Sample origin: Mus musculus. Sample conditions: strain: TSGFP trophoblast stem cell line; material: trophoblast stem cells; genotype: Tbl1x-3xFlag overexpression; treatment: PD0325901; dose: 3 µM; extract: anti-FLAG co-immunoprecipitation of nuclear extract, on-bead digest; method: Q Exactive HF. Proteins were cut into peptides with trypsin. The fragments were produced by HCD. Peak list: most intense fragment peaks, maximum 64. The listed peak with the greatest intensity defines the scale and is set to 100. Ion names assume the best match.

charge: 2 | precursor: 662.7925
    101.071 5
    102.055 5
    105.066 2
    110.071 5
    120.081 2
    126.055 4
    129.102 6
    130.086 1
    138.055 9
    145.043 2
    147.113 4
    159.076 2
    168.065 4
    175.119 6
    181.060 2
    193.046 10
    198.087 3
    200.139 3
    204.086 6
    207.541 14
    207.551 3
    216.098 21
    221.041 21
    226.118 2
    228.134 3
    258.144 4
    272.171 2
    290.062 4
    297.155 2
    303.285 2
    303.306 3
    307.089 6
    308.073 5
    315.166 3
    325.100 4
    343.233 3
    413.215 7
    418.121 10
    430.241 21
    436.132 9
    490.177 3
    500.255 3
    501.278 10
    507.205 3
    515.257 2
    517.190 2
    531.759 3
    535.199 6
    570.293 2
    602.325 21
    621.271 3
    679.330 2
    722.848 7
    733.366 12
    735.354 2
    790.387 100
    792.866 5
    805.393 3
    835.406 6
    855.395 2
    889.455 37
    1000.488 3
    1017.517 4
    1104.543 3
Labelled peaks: 175.119 [y1 +R], 430.241 [y4 +PGT], 501.278 [y5 +A], 602.325 [y6 +T], 733.366 [y7 +M], 790.387 [y8 +G], 889.455 [y9 +V], 1017.517 [y10 +Q], 1104.543 [y11 +S], 221.041 [b2 +C(+45.99)A], 308.073 [b3 +S], 436.132 [b4 +Q], 535.199 [b5 +V], 413.215 [y4-NH3], 1000.488 [y10-NH3], 500.255 [y10-H2O++], 290.062 [b3-H2O], 418.121 [b4-H2O], 517.190 [b5-H2O], 193.046 [a2], 507.205 [a5], 159.076 [internal-AS], 198.087 [internal-SQ-H2O], 200.139 [internal-QV-CO], 216.098 [internal-SQ], 226.118 [internal-APG], 228.134 [internal-QV], 297.155 [internal-SQV-H2O], 315.166 [internal-SQV], 101.071 [imm Q]
Assignment: C(+45.99)ASQVGMTAPGTR
Est. probability: 99%
Modifications: methylthio (MMTS) blocking on C1
Calculated monoisotopic mass: 1323.5734 Da
Error: -2.2 ppm
Matched intensity: 72%
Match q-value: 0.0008
Protein: Calponin-2 (Cnn2, Q08093)
Precursor neutral mass: 1323.570 Da